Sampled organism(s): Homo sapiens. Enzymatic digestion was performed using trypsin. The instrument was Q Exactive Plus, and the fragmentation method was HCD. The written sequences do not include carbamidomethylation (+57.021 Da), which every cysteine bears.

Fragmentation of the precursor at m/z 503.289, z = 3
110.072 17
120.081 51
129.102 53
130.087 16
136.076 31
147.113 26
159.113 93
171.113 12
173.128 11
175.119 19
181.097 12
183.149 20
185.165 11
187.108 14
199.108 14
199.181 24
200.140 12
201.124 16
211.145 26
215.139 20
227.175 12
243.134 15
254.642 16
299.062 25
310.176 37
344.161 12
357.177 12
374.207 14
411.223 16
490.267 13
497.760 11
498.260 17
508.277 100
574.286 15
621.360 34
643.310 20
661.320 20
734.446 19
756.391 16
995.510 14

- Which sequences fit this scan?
  PLYEASLLLPTYK
Posterior probability: 99%

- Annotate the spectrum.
  - 147.11: y_1
- 310.18: y_2
- 411.22: y_3
- 508.28: y_4
- 254.64: y_4^2
- 621.36: y_5
- 734.45: y_6
- 211.15: b_2
- 374.21: b_3
- 574.29: b_5
- 661.32: b_6
- 129.10: y_1-H2O
- 130.09: y_1-NH3
- 490.27: y_4-H2O
- 643.31: b_6-H2O
- 756.39: b_7-H2O
- 183.15: a_2
- 171.11: internal PT-CO
- 173.13: internal SL-CO
- 181.10: internal PT-H2O
- 199.11: internal PT
- 199.18: internal LL-CO
- 201.12: internal SL
- 227.18: internal LL
- 136.08: imm Y

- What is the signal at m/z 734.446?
  The peak at m/z 734.446 comes from y_6, that is, the last 6 residues (LLPTYK), charge 1+.

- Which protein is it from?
  Protocadherin Fat 1 (FAT1, Q14517), residues 1882 to 1894.